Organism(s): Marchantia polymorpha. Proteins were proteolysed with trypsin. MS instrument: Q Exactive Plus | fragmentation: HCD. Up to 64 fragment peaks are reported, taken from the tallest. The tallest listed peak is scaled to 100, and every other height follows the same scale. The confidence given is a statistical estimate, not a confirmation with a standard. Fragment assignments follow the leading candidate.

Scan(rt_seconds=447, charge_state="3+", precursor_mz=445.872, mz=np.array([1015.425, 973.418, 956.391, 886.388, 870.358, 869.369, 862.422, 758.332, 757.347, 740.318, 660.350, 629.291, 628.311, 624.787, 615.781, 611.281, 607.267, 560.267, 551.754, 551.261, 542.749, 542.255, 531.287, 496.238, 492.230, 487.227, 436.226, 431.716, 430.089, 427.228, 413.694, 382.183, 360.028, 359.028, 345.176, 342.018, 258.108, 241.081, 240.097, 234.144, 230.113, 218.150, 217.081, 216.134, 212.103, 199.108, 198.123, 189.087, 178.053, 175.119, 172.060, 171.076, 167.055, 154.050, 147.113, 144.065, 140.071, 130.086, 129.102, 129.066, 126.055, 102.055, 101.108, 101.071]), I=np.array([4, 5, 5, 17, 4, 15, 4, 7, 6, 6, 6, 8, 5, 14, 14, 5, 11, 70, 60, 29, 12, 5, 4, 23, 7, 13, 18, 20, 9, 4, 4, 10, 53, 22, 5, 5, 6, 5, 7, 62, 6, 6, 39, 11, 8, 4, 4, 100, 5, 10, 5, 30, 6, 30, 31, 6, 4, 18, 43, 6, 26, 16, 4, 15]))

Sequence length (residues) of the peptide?
11 amino acid residues.

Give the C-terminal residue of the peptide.
Lysine (K).

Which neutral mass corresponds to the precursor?
1334.594 Da, obtained as 3 × (m/z − 1.00728).

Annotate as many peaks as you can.
147.113 (y1) | 234.144 (y2) | 492.230 (y4) | 382.183 (y6(2+)) | 862.422 (y7) | 431.716 (y7(2+)) | 496.238 (y8(2+)) | 560.267 (y9(2+)) | 624.787 (y10(2+)) | 217.081 (b2) | 973.418 (b8) | 129.102 (y1-H2O) | 130.086 (y1-NH3) | 216.134 (y2-H2O) | 345.176 (y3-H2O) | 487.227 (y8-H2O(2+)) | 551.261 (y9-H2O(2+)) | 551.754 (y9-NH3(2+)) | 615.781 (y10-H2O(2+)) | 956.391 (b8-NH3) | 189.087 (a2) | 230.113 (int EQ-CO) | 240.097 (int EQ-H2O) | 258.108 (int EQ) | 101.071 (imm. Q) | 101.108 (imm. K) | 102.055 (imm. E)

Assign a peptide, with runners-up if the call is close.
SEQEVRDEESK (prob. 0.99)

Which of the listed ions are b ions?
b2 and b8.